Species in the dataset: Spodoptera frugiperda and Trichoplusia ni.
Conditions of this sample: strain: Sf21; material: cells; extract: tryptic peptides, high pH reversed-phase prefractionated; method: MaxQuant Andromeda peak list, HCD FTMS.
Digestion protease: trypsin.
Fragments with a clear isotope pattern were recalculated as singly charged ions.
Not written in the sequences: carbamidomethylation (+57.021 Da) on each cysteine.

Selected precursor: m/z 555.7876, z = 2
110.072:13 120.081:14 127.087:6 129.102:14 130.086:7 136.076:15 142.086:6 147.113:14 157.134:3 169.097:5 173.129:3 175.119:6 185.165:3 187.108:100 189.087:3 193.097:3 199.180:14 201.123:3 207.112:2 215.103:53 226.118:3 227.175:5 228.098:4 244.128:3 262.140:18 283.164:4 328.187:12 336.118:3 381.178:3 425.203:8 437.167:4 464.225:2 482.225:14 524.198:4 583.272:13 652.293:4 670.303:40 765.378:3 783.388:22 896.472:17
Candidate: DVLLSTGYDK (0.99)
Molecular formula: C49H79N11O18; Calculated monoisotopic mass: 1109.5605 Da; Mass error: +0.2 ppm; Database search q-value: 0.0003; Precursor neutral mass: 1109.561 Da
Fragment ions: 129.10 -> y1-H2O, 130.09 -> y1-NH3, 136.08 -> Imm-Y, 147.11 -> y1, 173.13 -> int. LS-CO, 187.11 -> a2, 189.09 -> int. ST, 199.18 -> int. LL-CO, 201.12 -> int. LS, 215.10 -> b2, 227.18 -> int. LL, 244.13 -> y2-H2O, 262.14 -> y2, 328.19 -> b3, 336.12 -> int. GYD, 425.20 -> y3, 437.17 -> int. TGYD, 482.23 -> y4, 583.27 -> y5, 652.29 -> y6-H2O, 670.30 -> y6, 765.38 -> y7-H2O, 783.39 -> y7, 896.47 -> y8